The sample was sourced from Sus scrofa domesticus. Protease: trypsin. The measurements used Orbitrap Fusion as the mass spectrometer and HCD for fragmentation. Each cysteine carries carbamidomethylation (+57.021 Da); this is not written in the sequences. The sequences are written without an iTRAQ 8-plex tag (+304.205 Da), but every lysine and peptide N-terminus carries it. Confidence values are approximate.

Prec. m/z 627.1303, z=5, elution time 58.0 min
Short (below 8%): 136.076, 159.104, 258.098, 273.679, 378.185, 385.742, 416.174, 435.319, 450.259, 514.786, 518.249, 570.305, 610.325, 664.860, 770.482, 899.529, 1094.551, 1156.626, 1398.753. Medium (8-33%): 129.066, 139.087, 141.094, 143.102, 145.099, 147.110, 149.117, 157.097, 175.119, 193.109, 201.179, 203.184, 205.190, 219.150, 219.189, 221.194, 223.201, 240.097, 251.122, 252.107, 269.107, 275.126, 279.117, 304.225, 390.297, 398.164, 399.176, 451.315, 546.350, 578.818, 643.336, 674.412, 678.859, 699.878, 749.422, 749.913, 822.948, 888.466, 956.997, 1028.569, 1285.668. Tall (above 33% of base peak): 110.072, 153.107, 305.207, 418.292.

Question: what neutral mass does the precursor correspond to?
Multiplying (m/z − 1.00728) by 5 gives a neutral mass of 3130.615 Da.

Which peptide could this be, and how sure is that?
LQQFFNHHMFVLEQEEYKR (prob. 99%)

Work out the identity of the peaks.
110.072 (imm H) | 136.076 (imm Y) | 175.119 (y1) | 251.122 (internal-MF-CO) | 252.107 (internal-NH) | 269.107 (internal-HM) | 275.126 (internal-HH) | 279.117 (internal-MF) | 378.185 (internal-MFV) | 385.742 (y3^2) | 390.297 (a1) | 399.176 (internal-FNH) | 416.174 (internal-HMF) | 418.292 (b1) | 450.259 (y4^2) | 514.786 (y5^2) | 546.350 (b2) | 570.305 (y6-NH3^2) | 578.818 (y6^2) | 610.325 (b7^2) | 643.336 (y7^2) | 674.412 (b3) | 678.859 (b8^2) | 699.878 (y8^2) | 749.422 (y9^2) | 770.482 (y3) | 822.948 (y10^2) | 888.466 (y11^2) | 899.529 (y4) | 956.997 (y12^2) | 1028.569 (y5) | 1156.626 (y6) | 1285.668 (y7) | 1398.753 (y8)